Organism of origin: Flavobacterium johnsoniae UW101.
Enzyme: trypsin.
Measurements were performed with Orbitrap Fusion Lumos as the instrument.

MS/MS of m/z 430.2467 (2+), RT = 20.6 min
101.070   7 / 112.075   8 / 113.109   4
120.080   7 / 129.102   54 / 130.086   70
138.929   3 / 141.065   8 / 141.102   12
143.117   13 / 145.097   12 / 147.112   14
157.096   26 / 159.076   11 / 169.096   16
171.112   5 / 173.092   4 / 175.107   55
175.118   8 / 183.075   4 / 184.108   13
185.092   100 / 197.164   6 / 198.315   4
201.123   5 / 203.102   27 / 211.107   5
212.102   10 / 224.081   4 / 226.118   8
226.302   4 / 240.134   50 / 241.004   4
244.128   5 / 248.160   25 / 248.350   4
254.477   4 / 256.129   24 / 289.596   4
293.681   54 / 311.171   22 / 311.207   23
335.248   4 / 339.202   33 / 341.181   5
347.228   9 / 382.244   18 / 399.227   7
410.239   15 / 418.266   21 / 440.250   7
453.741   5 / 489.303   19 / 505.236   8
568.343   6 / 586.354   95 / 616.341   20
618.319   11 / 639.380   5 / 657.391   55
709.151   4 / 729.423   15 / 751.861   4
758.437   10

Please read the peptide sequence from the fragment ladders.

Given a precursor m/z of 430.2467 and a charge of 2+, the neutral mass equals 858.479 Da.

y ladder (C-terminus first), start = water + proton (19.018):
y1 147.112: +128.094 = K
y2 248.160: +101.048 = T
y3 347.228: +99.068 = V
y4 418.266: +71.038 = A
y5 489.303: +71.037 = A
y6 586.354: +97.051 = P
y7 657.391: +71.037 = A
y8 758.437: +101.046 = T
From: last y ion; to: whole peptide (MH+); difference: 101.05 = T

Sequence matched: TTAPAAVTK (theoretical mass 858.481 Da).

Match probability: 98%
Assigned peaks: 129.10 [y1-H2O] | 130.09 [y1-NH3] | 141.10 [internal AP-CO] | 143.12 [internal AV-CO] | 145.10 [internal TA-CO] | 147.11 [y1] | 169.10 [internal AP] | 171.11 [internal AV] | 173.09 [internal TA] | 175.11 [a2] | 185.09 [b2-H2O] | 201.12 [y4-NH3^2+] | 203.10 [b2] | 240.13 [internal APA] | 248.16 [y2] | 256.13 [b3-H2O] | 293.68 [y6^2+] | 311.17 [internal APAA] | 339.20 [internal PAAV] | 341.18 [internal TAPA] | 347.23 [y3] | 418.27 [y4] | 440.25 [internal PAAVT] | 489.30 [y5] | 568.34 [y6-H2O] | 586.35 [y6] | 639.38 [y7-H2O] | 657.39 [y7] | 758.44 [y8]